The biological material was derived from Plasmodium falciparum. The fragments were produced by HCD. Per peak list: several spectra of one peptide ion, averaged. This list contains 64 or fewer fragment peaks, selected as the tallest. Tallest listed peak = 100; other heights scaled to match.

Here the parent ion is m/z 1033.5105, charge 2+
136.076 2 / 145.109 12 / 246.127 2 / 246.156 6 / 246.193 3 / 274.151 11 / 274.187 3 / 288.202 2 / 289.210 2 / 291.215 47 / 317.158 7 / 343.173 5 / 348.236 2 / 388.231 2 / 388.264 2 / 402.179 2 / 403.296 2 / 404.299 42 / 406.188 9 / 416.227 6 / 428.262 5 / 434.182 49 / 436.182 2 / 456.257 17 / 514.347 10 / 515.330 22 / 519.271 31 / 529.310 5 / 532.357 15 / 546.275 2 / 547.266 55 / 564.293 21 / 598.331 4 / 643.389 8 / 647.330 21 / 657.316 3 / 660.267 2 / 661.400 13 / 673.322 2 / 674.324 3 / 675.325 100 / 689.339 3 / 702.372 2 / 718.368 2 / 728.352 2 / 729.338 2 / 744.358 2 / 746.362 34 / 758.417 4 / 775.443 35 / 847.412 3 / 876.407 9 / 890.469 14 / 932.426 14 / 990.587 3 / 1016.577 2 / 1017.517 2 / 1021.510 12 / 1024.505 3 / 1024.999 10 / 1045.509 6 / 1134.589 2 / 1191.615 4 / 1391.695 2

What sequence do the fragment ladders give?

In neutral form, the 2+ precursor at m/z 1033.5105 has a mass of 2065.006 Da.

y ions, from the C-terminus, starting at water plus a proton (19.018):
y1 291.215: +272.197 = K(+144.10)
y2 404.299: +113.084 = L/I
y3 532.357: +128.058 = Q
y4 661.400: +129.043 = E
y5 775.443: +114.043 = N
y6 890.469: +115.026 = D
y7 1021.510: +131.041 = M
y8 1134.589: +113.079 = L/I
y9 1191.615: +57.026 = G
y11 1391.695: +200.080 = a mass that would fit A + E, or C + P
Spacing between the final y ion and MH+: 674.32 = a gap (residues unknown)

Stepping through the b ions from the N-terminus, beginning from a proton (1.007):
b1 274.151: +273.144 = E with the terminal +144.10
b ion 434.182: +160.031 = a mass that would fit C + G
b ion 547.266: +113.084 = L/I
b ion 675.325: +128.059 = Q
b ion 746.362: +71.037 = A
b ion 932.426: +186.064 = a mass that would fit W, or A + D, or E + G
b ion 1045.509: +113.083 = L/I

From b 746.362, y 1191.615 and the neutral mass: 129.04 = E

Sequence with mass gaps: [+144.1021]-E(160.031 Da)LQAEGLMDNEQLK[+144.1021]. Each L may be isoleucine.

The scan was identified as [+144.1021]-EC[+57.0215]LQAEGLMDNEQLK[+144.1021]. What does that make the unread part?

C[+57.0215] accounts for the 160.031 gap (calc. 160.031).
The whole peptide comes to 2065.006 Da, against 2065.006 measured.

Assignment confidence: 99%
What each peak is:
m/z 675.325: b4
m/z 547.266: b3
m/z 434.182: b2
m/z 291.215: y1
m/z 404.299: y2
m/z 775.443: y5
m/z 746.362: b5
m/z 519.271: a3
m/z 515.330: y3-NH3
m/z 647.330: a4
m/z 532.357: y3
m/z 890.469: y6
m/z 932.426: b7
m/z 661.400: y4
m/z 1021.510: y7
m/z 145.109: intact tag
m/z 274.151: b1
m/z 514.347: y3-H2O
m/z 1024.999: precursor-NH3++
m/z 406.188: a2
m/z 643.389: y4-H2O
m/z 1045.509: b8
m/z 246.156: a1
m/z 1191.615: y9
m/z 758.417: y5-NH3
m/z 1024.505: precursor-H2O++
m/z 274.187: y1-NH3
m/z 657.316: b4-H2O
m/z 1391.695: y11
m/z 1017.517: a8
m/z 718.368: a5
m/z 402.179: C[+57.0215]LQ internal
m/z 728.352: b5-H2O
m/z 1134.589: y8
m/z 729.338: b5-NH3